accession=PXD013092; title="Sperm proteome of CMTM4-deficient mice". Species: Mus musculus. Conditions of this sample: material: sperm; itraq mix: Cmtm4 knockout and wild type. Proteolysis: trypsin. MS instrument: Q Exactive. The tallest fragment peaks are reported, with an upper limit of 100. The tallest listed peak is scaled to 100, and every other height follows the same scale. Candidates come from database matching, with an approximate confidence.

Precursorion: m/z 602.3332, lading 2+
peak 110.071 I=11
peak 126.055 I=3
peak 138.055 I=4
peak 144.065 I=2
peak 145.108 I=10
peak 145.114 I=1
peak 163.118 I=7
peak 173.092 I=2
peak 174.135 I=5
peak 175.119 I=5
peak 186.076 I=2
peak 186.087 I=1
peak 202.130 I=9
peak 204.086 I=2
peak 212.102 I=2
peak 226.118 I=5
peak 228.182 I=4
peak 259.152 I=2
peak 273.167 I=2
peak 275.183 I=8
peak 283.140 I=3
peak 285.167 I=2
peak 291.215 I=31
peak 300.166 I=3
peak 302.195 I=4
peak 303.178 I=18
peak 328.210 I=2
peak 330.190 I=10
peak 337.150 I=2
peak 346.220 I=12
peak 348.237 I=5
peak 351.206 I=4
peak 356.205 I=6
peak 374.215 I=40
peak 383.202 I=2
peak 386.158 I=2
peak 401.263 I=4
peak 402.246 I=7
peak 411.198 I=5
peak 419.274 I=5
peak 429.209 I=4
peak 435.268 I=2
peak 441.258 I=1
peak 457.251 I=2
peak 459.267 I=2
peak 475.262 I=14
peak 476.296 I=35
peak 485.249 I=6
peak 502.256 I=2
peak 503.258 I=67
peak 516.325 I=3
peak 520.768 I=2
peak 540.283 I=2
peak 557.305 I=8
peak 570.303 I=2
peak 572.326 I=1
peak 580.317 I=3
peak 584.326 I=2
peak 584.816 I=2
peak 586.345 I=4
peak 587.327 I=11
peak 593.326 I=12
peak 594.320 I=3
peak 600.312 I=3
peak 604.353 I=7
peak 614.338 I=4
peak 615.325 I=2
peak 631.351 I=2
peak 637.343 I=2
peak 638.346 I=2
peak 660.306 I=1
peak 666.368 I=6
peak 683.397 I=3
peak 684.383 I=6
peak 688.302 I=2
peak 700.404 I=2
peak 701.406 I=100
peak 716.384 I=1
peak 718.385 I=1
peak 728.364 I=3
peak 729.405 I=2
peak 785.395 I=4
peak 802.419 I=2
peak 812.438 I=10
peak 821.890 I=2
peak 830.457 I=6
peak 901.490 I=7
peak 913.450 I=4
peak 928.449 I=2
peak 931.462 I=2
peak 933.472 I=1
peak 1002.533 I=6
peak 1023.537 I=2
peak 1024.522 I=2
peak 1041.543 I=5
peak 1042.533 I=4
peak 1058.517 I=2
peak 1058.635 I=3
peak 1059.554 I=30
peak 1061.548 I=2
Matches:
- (itraq4)-GTAEPQGQK(itraq4) 99%
Molecular formula: C45[13C]6H86N14[15N]2O17
Mass error: +1.6 ppm
Share of listed intensity explained: 70%
Protein match: Phosphatidylserine lipase ABHD16A (Abhd16a, Q9Z1Q2)
Position in protein: 272-280
Taxon: Mus musculus
Neutral mass: 1202.652 Da
Ions assigned: 145.108: tag ion | 173.092: int TA | 174.135: a1 | 186.087: int QG | 202.130: b1 | 226.118: int PQ | 275.183: a2 | 283.140: int PQG | 285.167: b2-H2O | 291.215: y1 | 303.178: b2 | 346.220: a3 | 351.206: y5++ | 356.205: b3-H2O | 374.215: b3 | 401.263: y2-H2O | 402.246: y2-NH3 | 411.198: int PQGQ | 419.274: y2 | 459.267: y3-NH3 | 475.262: a4 | 476.296: y3 | 485.249: b4-H2O | 503.258: b4 | 586.345: y4-H2O | 587.327: y4-NH3 | 593.326: precursor-H2O++ | 600.312: b5 | 604.353: y4 | 684.383: y5-NH3 | 701.406: y5 | 728.364: b6 | 785.395: b7 | 812.438: y6-H2O | 830.457: y6 | 901.490: y7 | 913.450: b8 | 1002.533: y8